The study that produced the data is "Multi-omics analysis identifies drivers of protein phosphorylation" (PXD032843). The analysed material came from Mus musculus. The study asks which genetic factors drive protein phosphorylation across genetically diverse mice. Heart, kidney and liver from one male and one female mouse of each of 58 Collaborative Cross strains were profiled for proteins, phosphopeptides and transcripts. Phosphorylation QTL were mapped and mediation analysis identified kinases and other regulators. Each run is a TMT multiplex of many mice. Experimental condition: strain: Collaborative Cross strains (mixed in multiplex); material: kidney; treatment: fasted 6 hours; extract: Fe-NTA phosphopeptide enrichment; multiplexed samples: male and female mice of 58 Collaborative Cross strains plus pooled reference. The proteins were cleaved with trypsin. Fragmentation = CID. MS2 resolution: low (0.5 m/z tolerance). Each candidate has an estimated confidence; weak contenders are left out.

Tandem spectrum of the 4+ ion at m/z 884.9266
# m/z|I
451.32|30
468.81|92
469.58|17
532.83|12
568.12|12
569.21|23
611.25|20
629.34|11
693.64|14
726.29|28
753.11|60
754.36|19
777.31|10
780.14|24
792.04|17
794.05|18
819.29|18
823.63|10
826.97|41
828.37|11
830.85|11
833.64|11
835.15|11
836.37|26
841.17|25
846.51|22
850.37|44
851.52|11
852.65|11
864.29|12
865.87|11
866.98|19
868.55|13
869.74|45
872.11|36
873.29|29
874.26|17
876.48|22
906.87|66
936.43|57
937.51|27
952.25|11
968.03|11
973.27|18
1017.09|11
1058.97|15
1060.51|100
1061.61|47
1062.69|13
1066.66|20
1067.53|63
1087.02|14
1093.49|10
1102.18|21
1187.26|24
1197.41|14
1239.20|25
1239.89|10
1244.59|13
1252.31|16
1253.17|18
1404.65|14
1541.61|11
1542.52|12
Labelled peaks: 451.32 -> y1+, 468.81 -> y5++, 532.83 -> y6++, 611.25 -> y2+, 726.29 -> y3+, 753.11 -> y10++, 850.37 -> b5+, 851.52 -> b5+ 13C, 906.87 -> y13++, 936.43 -> y5+, 937.51 -> y5+ 13C, 968.03 -> b16-H3PO4++, 1017.09 -> b16++, 1060.51 -> b7+, 1061.61 -> b7+ 13C, 1239.20 -> y19++, 1244.59 -> b9+, 1252.31 -> b21-H3PO4++, 1404.65 -> b10+
Possible sequences:
#1 [TMTpro]-AEESEPLPSC[Carbamidomethyl]PGS[Phospho]PPLPDDLQPLDC[Carbamidomethyl]K[TMTpro] | good
Modified residues: a TMTpro tag on the N-terminus, carbamidomethylation on C10, phosphorylation on S13, carbamidomethylation on C25 and a TMTpro tag on K26
Explained intensity: 45%
Bond coverage: 11 of 25
Neutral mass: 3535.677 Da